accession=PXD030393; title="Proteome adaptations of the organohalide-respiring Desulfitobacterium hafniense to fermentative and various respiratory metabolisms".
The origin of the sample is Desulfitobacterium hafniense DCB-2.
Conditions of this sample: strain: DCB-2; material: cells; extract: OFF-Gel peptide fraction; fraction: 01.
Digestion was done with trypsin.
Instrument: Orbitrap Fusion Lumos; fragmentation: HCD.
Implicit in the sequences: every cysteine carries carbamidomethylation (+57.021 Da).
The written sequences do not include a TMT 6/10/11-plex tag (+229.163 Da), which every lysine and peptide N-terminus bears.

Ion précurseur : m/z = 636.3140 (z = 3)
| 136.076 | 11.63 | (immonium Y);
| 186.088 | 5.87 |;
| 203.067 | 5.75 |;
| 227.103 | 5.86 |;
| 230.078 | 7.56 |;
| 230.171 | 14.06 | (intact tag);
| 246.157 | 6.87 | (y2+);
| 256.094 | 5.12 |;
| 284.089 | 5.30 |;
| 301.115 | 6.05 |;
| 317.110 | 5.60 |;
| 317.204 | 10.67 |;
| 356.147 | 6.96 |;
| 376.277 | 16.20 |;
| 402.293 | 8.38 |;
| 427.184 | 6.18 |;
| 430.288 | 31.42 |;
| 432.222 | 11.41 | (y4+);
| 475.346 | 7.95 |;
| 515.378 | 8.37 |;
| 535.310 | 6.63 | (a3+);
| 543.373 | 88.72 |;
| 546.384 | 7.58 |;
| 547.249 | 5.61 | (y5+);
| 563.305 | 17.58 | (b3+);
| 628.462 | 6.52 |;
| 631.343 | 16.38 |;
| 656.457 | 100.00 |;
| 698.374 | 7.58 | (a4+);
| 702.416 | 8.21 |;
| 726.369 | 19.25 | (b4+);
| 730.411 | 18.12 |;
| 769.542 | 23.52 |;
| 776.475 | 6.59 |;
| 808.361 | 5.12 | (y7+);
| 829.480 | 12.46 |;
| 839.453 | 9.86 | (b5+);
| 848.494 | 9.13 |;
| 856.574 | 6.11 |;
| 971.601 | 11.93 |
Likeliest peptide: EGFYILM[Oxidation]NFN[Deamidated]GEAR 0.98
Molecular formula: C83[13C]4H128N19[15N]O26S; Calculated mass: 1905.9134 Da; Share of listed intensity explained: 20%; Bond coverage: 7 of 13; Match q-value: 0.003; Protein match: Small ribosomal subunit protein bS6 (rpsF, B8G0J4); Position in protein: 57-70; Measured neutral mass: 1905.920 Da